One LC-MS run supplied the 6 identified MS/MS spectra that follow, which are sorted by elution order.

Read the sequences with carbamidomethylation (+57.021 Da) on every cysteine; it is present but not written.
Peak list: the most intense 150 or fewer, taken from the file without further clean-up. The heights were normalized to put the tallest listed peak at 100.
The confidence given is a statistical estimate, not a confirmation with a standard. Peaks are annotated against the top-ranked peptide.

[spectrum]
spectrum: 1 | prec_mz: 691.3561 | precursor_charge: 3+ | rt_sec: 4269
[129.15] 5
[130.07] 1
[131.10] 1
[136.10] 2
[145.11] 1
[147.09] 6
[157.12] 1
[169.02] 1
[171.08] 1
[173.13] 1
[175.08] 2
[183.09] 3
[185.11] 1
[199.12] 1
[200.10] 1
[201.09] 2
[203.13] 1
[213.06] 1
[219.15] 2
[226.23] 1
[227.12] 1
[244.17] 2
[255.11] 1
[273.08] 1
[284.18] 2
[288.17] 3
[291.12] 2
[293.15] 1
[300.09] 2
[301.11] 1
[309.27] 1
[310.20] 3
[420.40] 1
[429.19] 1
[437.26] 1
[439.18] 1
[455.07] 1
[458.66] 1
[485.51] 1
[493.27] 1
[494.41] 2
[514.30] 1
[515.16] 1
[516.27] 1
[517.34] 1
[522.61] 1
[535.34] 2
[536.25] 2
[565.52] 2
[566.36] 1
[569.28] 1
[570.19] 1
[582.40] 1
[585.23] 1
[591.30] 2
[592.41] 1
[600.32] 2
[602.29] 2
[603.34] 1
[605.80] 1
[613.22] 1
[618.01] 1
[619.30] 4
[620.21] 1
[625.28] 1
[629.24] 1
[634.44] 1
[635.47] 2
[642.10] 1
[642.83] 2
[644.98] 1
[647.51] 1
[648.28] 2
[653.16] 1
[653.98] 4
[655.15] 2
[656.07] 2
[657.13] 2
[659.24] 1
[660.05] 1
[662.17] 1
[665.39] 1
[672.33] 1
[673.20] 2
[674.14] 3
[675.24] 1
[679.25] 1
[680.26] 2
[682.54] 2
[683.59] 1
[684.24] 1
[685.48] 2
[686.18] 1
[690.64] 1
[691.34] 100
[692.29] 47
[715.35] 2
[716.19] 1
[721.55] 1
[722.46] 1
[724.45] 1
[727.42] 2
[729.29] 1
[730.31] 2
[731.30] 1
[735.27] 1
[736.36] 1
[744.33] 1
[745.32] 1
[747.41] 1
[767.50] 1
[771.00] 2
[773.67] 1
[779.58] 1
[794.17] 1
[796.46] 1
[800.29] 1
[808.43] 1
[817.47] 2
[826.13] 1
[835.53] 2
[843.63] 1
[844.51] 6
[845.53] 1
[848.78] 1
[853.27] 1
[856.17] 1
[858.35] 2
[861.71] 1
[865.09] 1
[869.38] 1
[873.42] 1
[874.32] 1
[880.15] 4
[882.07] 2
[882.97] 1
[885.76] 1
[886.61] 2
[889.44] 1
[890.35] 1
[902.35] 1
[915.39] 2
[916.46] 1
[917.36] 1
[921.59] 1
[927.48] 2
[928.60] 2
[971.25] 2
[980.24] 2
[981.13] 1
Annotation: 147.09 [y1]; 653.98 [y17+++]; 310.20 [y2]; 685.48 [p-H2O+++]; 915.39 [y7]; 817.47 [b15++]; 980.24 [y17++]; 136.10 [imm Y]; 715.35 [y5]; 642.83 [b17+++]; 494.41 [b9++]; 602.29 [y4]; 882.07 [b16++]; 730.31 [b7]; 779.58 [y13++]; 171.08 [b2]; 629.24 [b6]; 916.46 [y7 isotope]; 439.18 [y3]; 731.30 [b7 isotope]; 716.19 [y5 isotope]
Proposed sequence: IGSKENTKEGLAELYEYK
ID confidence: very high, 99%
Other contenders: none found
Measured neutral mass: 2071.046 Da | Order not shown by the fragments: S3-E5, K8-E9, G10-L11, A12-E13

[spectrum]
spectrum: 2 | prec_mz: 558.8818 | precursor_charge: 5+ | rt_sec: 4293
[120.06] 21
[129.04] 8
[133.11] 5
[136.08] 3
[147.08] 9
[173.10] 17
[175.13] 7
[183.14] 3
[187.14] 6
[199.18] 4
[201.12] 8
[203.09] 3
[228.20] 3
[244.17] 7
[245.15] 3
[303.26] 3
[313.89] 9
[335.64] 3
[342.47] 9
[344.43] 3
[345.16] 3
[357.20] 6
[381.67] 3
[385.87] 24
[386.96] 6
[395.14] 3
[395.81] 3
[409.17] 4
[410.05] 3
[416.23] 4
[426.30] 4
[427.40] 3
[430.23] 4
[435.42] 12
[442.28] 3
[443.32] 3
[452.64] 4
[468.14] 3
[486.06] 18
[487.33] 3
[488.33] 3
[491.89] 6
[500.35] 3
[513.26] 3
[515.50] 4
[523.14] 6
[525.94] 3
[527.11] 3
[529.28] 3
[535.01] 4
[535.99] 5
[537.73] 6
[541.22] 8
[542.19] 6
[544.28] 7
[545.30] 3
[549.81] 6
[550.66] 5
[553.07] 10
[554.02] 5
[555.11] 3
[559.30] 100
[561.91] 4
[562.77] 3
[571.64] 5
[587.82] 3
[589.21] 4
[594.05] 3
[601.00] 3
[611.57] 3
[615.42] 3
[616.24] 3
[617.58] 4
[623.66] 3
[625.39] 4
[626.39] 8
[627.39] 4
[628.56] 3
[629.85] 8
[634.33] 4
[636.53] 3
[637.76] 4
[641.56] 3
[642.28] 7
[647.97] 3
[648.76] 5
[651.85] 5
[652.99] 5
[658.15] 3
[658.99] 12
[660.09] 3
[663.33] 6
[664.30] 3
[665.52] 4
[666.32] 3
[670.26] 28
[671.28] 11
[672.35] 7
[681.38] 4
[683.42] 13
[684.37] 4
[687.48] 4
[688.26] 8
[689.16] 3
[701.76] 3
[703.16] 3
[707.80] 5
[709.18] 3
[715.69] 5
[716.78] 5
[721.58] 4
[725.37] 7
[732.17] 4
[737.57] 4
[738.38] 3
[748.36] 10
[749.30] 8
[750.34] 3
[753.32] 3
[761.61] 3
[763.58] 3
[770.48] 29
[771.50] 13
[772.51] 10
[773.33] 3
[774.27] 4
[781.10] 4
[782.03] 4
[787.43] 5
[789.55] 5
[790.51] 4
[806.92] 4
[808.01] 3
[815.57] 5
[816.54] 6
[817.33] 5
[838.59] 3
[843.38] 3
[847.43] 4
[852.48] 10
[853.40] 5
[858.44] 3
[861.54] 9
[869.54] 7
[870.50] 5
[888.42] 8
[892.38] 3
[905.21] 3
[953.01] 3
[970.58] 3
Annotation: 770.48 [y7]; 670.26 [b6]; 385.87 [y7++]; 120.06 [imm F]; 173.10 [a2]; 771.50 [y7 isotope]; 683.42 [y6]; 435.42 [y8++]; 658.99 [y12++ or y19+++]; 671.28 [b6 isotope]; 852.48 [y8-NH3 or b16-H2O++]; 342.47 [y6++]; 313.89 [y5++]; 861.54 [b16++]; 626.39 [y5]; 541.22 [b5]; 201.12 [b2]; 869.54 [y8]; 175.13 [y1]; 357.20 [b3]; 870.50 [y8 isotope]; 684.37 [y6 isotope]; 627.39 [y5 isotope]; 416.23 [y3]; 303.26 [y2]; 970.58 [y9]; 529.28 [y4]
Proposed sequence: SLRPSEFSSSDHGSSCVTVSGPLLKR
ID confidence: very high, 99%
Other contenders: none found
Measured neutral mass: 2789.373 Da | Order not shown by the fragments: S1-L2, P4-S5, F7-C16

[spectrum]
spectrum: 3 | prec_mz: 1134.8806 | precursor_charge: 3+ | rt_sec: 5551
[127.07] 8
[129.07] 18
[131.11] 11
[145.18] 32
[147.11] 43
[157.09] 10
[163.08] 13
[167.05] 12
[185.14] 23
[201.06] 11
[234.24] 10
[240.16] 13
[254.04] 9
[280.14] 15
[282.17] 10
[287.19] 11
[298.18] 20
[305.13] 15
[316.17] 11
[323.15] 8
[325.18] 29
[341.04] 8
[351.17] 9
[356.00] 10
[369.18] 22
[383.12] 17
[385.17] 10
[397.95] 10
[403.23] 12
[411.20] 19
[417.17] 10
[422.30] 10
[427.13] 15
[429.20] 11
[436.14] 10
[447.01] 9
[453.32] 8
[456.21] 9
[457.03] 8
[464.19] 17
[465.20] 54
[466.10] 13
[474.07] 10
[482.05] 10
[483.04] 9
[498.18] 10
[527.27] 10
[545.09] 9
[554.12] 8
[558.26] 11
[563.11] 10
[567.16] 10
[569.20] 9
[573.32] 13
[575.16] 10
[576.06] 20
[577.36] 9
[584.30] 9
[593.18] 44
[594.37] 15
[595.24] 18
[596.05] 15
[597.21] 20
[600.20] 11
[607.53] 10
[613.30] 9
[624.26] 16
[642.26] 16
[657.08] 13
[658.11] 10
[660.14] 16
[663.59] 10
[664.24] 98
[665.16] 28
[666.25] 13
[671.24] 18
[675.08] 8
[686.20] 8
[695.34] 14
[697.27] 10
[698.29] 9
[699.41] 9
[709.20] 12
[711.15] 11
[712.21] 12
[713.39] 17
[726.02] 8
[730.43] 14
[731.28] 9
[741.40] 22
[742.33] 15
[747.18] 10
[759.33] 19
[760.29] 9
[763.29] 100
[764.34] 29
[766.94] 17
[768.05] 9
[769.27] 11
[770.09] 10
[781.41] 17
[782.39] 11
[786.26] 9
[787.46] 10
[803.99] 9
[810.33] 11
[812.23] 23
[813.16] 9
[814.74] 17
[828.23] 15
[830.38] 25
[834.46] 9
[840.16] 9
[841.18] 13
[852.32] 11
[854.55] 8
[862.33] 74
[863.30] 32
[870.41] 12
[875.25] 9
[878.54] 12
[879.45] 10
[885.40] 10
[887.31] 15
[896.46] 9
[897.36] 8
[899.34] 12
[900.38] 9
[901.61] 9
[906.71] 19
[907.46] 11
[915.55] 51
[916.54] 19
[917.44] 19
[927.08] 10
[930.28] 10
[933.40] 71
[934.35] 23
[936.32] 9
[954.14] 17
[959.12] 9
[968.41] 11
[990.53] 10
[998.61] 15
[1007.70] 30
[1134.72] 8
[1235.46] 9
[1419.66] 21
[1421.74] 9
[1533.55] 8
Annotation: 763.29 [y7]; 664.24 [y6]; 862.33 [y8]; 933.40 [y9]; 465.20 [y4]; 915.55 [y18++]; 593.18 [y5]; 147.11 [y1]; 863.30 [y8 isotope]; 1007.70 [y20++]; 764.34 [y7 isotope]; 665.16 [y6 isotope]; 830.38 [b8]; 934.35 [y9 isotope]; 1419.66 [y14]; 759.33 [b7]; 129.07 [y1-H2O]; 642.26 [b6-H2O]; 660.14 [b6]; 305.13 [y3]; 594.37 [y5 isotope]; 695.34 [b14++]; 466.10 [y4 isotope]; 899.34 [b9-H2O]; 575.16 [y5-H2O]; 474.07 [b4]; 787.46 [b16++]; 760.29 [b7 isotope]; 959.12 [y19++]
Proposed sequence: EKTDADVASQVSSAPSPSLLGEDGQAVVAQCASK
ID confidence: very high, 99%
Other contenders: none found
Measured neutral mass: 3401.620 Da | Order not shown by the fragments: E1-D4, A5-D6, S9-A14, P17-L20, G21-Q25, A32-S33

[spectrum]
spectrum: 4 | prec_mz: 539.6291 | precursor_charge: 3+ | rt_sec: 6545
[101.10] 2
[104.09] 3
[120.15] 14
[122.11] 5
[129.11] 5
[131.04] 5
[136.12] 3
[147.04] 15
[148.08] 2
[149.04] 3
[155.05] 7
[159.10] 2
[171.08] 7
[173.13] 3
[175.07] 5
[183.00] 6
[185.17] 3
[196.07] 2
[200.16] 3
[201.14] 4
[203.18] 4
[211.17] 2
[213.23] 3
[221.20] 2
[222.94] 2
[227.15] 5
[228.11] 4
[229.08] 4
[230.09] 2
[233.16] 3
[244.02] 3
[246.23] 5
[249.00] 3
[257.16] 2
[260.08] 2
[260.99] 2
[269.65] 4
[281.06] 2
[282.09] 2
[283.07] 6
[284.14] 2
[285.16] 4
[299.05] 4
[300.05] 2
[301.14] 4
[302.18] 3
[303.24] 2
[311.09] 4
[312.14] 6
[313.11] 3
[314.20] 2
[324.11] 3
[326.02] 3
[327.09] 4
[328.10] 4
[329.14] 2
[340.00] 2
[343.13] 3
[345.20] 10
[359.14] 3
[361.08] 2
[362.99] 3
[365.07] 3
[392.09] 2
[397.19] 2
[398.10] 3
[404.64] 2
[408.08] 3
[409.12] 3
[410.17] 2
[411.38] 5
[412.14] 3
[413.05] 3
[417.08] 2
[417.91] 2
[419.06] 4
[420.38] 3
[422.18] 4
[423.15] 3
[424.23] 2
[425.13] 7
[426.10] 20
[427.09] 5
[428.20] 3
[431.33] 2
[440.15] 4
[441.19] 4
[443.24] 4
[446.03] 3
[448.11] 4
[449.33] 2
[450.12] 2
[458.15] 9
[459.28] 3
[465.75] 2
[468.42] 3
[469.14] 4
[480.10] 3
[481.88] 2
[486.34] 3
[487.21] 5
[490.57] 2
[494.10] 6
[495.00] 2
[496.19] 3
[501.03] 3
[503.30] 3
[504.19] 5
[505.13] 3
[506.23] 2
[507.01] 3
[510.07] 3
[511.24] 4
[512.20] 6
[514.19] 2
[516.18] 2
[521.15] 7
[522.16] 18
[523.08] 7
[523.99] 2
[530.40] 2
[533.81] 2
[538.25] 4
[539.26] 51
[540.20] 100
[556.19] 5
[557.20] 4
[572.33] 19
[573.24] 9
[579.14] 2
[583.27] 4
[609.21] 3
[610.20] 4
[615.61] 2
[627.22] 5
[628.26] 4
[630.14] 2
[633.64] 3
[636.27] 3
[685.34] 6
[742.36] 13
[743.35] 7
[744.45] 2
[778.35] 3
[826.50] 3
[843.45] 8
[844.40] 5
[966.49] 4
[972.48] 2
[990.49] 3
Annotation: 426.10 [b4-NH3]; 572.33 [y5]; 120.15 [imm F]; 742.36 [y7]; 345.20 [y3]; 458.15 [y4 or b9-H2O++]; 573.24 [y5 isotope]; 843.45 [y8]; 425.13 [b4-H2O]; 743.35 [y7 isotope]; 685.34 [y6]; 183.00 [b2-H2O]; 175.07 [y1]; 427.09 [b4-NH3 isotope]; 627.22 [b6]; 844.40 [y8 isotope]; 556.19 [b5]; 311.09 [b3-H2O]; 443.24 [b4]; 201.14 [b2]; 422.18 [y8++]; 301.14 [a3]; 609.21 [b6-H2O]; 990.49 [y9]
Proposed sequence: EAQNLAFTGLNLVAR
ID confidence: very high, 99%
Other contenders: none found
Measured neutral mass: 1615.865 Da | Order not shown by the fragments: E1-A2, Q3-N4, N11-L12, V13-A14

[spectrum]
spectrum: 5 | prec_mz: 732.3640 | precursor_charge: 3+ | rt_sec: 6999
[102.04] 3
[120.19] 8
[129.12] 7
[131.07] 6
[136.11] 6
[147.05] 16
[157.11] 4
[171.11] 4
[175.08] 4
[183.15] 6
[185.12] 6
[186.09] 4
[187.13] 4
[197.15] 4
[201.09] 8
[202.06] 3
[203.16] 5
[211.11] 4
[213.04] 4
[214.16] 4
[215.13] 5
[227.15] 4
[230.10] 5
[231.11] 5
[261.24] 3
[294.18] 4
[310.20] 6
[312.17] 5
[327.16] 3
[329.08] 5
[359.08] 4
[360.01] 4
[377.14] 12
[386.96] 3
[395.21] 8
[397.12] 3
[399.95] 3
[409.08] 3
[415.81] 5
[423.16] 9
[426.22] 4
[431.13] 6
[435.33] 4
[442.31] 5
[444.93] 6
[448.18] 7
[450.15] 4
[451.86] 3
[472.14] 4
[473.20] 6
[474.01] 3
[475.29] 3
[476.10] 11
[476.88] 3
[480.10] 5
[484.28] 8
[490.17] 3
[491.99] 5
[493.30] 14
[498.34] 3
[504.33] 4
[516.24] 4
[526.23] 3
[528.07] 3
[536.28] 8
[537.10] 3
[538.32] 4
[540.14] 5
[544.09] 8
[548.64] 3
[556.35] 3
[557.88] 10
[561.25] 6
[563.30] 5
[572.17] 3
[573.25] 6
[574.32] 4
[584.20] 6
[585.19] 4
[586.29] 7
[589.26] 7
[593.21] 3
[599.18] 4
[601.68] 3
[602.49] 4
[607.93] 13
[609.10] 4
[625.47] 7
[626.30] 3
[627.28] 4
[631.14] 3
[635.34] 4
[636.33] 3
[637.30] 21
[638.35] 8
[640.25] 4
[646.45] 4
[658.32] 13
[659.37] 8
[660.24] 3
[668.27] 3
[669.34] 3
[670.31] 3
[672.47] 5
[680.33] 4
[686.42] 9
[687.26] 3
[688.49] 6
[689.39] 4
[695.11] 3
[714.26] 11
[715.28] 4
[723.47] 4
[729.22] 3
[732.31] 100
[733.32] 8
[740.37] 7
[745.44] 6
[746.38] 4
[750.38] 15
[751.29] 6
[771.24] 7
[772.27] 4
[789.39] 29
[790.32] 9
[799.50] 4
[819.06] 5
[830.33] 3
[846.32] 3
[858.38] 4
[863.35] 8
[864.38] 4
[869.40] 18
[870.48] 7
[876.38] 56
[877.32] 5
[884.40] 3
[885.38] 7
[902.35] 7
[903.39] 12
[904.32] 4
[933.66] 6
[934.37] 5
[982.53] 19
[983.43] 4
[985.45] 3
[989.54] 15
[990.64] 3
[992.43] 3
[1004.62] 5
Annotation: 789.39 [b7]; 637.30 [y5]; 147.05 [y1]; 750.38 [y6]; 493.30 [b9-H2O++ or b5-H2O]; 790.32 [b7 isotope]; 423.16 [y3]; 863.35 [y7]; 536.28 [y4]; 638.35 [y5 isotope]; 902.35 [b8]; 129.12 [y1-H2O]; 885.38 [b8-NH3]; 751.29 [y6 isotope]; 136.11 [imm Y]; 230.10 [b2]; 213.04 [b2-NH3]; 864.38 [y7 isotope]; 537.10 [y4 isotope]; 884.40 [b8-H2O]; 992.43 [y8]; 397.12 [b4-NH3]
Proposed sequence: QTSPPDYLTEAELITLM(ox)EK
ID confidence: very high, 99%
Other contenders: none found
Measured neutral mass: 2194.070 Da | Order not shown by the fragments: Q1-T2, S3-Y7, T9-A11, M17-E18

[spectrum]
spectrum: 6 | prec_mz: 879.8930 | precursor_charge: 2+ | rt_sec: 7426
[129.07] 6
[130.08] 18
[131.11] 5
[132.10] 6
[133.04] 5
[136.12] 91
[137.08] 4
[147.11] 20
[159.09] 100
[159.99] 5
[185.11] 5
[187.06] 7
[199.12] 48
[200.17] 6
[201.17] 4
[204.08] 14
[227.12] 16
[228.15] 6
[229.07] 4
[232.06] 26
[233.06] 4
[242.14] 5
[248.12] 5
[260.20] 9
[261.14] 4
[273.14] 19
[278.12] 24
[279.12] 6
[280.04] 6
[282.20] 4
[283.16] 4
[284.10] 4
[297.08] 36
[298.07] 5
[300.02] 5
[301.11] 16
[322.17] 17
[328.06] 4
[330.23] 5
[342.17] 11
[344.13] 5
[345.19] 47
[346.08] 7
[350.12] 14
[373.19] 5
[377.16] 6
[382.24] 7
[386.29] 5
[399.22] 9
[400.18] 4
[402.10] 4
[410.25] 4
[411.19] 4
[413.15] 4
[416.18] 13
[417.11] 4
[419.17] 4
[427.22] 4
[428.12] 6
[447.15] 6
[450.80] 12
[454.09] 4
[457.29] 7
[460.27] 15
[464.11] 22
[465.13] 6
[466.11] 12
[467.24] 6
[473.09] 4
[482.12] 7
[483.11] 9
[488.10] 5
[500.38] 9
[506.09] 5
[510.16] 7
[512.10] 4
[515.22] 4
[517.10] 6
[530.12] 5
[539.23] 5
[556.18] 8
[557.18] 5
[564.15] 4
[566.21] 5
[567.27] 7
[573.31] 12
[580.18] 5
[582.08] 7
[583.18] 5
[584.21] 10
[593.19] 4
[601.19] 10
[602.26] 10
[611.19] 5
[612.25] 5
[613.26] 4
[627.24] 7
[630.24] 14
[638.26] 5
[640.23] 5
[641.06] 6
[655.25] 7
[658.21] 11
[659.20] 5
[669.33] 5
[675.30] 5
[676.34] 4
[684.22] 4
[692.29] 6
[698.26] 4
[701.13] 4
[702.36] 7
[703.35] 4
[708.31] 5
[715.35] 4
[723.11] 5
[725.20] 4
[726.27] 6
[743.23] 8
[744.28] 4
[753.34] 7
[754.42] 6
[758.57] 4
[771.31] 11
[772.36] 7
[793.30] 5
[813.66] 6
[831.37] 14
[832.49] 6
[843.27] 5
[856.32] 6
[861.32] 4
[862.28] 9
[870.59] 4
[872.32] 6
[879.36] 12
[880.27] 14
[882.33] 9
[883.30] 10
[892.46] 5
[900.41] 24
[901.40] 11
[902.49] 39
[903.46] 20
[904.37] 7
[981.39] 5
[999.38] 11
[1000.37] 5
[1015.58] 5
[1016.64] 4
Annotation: 159.09 [imm W]; 136.12 [imm Y]; 345.19 [b3]; 297.08 [y2]; 232.06 [b2]; 900.41 [b9]; 204.08 [a2]; 630.24 [a7]; 416.18 [b4]; 573.31 [a6]; 901.40 [b9 isotope]; 771.31 [b8]; 658.21 [b7]; 999.38 [b10]; 601.19 [b6]; 584.21 [b6-NH3]; 883.30 [b9-NH3]; 882.33 [b9-H2O]; 483.11 [y3]; 743.23 [y5-NH3]; 753.34 [b8-H2O]; 772.36 [b8 isotope]; 1000.37 [b10 isotope]; 659.20 [b7 isotope]; 580.18 [y4-NH3]; 640.23 [b7-H2O]; 744.28 [y5-NH3 isotope]; 417.11 [b4 isotope]
Proposed sequence: CALAGQGLEVYNWYD
ID confidence: very high, 99%
Other contenders: none found
Measured neutral mass: 1757.771 Da | Order not shown by the fragments: C1-A2, G5-Q6, Y11-N12, Y14-D15

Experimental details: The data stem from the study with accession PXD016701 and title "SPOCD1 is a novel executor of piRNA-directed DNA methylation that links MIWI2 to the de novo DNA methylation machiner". Species: Mus musculus. Experimental condition: material: foetal testis; time: embryonic day 16.5; genotype: Spocd1 HA-tagged (Spocd1HA/+); treatment: benzonase; extract: anti-HA immunoprecipitation. The protease used was trypsin. Acquired on Orbitrap Fusion Lumos with HCD. Expect fragment mass errors of up to 0.5 m/z.